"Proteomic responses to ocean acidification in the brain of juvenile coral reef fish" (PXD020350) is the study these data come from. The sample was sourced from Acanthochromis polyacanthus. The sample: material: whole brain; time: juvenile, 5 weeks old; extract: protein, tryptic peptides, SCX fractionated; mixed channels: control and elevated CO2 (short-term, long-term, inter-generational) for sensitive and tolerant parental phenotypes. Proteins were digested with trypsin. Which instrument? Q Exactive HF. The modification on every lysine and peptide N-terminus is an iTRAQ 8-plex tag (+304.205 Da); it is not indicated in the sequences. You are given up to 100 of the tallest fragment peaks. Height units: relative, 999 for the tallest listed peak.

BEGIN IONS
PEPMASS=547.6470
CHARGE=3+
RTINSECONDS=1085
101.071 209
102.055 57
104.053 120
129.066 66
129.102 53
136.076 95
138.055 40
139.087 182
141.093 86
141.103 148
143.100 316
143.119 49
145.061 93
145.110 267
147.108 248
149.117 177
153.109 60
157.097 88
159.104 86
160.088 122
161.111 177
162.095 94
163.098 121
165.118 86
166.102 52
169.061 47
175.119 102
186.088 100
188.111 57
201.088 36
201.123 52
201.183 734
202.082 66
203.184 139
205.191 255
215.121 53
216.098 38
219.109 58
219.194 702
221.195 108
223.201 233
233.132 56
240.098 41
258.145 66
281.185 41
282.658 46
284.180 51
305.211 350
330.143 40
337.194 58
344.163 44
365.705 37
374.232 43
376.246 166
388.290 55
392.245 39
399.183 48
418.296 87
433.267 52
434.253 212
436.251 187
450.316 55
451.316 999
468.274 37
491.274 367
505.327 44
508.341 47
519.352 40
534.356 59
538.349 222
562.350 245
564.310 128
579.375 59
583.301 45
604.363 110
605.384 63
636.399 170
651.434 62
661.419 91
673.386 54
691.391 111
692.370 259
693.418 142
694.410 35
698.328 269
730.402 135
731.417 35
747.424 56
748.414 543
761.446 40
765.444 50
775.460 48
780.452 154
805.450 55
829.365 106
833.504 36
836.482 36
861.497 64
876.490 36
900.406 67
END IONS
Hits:
1) MQQLAEGQK, near certain
Modified residues: only the fixed ones
Calculated mass: 1639.9177 Da
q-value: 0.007
Assigned peaks: y1 (451.316) | y4-NH3 (748.414) | cleaved tag (305.211) | b3 (692.370) | y2-NH3 (562.350) | immonium Q (101.071) | b1 (436.251) | y3 (636.399) | b2 (564.310) | immonium M (104.053) | y2 (579.375) | immonium E (102.055) | y4-H2O (747.424) | b4 (805.450) | y4 (765.444) | y5 (836.482) | b5 (876.490)
Looks chimeric with: ADLSGISGGQK [z=3] - b2 (491.274) | b3 (604.363) | b4 (691.391) | y4 (693.418) | y5 (780.452) | b6 (861.497)